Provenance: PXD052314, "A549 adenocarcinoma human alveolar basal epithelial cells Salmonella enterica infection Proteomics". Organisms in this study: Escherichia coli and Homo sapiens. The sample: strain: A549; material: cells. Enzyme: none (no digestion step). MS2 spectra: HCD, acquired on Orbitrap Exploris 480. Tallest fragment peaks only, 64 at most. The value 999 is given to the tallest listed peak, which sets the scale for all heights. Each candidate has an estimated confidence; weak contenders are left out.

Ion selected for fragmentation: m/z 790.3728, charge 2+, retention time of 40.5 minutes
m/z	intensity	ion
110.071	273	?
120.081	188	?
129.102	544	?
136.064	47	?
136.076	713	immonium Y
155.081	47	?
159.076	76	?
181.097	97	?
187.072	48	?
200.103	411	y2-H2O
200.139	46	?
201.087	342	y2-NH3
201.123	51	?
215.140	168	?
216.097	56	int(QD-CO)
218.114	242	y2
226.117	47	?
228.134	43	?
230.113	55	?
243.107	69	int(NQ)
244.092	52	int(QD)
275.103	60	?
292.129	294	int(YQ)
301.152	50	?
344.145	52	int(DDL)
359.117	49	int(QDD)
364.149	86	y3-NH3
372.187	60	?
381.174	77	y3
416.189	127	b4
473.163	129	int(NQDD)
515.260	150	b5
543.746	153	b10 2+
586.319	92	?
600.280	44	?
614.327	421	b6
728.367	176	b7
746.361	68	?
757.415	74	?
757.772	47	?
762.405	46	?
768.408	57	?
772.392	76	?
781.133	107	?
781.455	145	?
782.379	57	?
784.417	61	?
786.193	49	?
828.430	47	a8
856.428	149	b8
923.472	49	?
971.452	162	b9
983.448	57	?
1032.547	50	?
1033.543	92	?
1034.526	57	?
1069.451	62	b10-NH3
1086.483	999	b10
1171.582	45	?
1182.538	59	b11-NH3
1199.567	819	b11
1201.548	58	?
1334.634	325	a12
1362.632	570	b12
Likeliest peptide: SRGDVVNQDDLYQA
Match probability: 0.99
Elemental formula: C65H102N20O26
Matched intensity: 68%
Bond coverage: 9 of 13
Source protein: Glyoxylate reductase/hydroxypyruvate reductase (GRHPR, Q9UBQ7)
Taxon: Homo sapiens